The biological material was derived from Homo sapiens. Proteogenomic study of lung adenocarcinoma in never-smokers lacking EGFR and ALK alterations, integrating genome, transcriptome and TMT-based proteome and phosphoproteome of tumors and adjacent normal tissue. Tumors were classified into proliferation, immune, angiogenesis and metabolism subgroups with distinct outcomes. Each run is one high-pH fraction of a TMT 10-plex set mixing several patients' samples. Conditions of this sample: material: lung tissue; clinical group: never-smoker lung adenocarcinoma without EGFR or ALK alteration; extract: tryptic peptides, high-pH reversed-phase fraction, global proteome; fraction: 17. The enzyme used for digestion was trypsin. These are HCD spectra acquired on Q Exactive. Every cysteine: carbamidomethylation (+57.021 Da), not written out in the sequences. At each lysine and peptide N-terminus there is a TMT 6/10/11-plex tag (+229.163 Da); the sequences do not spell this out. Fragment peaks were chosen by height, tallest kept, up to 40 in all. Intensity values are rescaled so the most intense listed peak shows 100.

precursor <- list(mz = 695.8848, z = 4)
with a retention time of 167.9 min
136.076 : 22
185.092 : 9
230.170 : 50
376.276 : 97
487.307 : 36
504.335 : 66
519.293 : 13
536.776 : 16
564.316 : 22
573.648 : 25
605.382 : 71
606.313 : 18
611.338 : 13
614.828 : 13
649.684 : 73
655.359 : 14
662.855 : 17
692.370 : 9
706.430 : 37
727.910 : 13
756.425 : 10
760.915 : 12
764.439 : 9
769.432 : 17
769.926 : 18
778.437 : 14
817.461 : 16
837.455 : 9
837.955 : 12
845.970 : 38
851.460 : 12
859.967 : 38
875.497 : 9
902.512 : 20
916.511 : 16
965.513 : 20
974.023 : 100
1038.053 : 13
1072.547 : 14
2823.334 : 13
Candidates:
* RLEEEADRLITYLDQTTQK	0.99
Modifications: only the fixed ones
Calculated mass: 2779.5122 Da
Precursor mass error: -0.7 ppm
Share of listed intensity explained: 83%
Bond coverage: 11 of 18
Measured neutral mass: 2779.510 Da
Stretches of unproven order: R1-D7
Peak annotations:
ion	m/z
b(14)++	974.023
y(1)	376.276
b(14)+++	649.684
y(3)	605.382
y(2)	504.335
whole tag	230.170
b(12)++	859.967
y(4)	706.430
y(2)-NH3	487.307
b(12)+++	573.648
Imm-Y	136.076
b(14)-NH3++	965.513
b(11)-NH3++	769.926
b(8)-NH3++	606.313
b(11)-H2O++	769.432
b(9)-NH3++	662.855
b(7)++	536.776
y(5)-NH3	817.461
b(13)++	916.511
b(7)	1072.547
b(11)++	778.437
b(10)++	727.910
b(11)+++	519.293
b(8)++	614.828
b(15)++	1038.053
b(13)+++	611.338
b(12)-NH3++	851.460
b(15)+++	692.370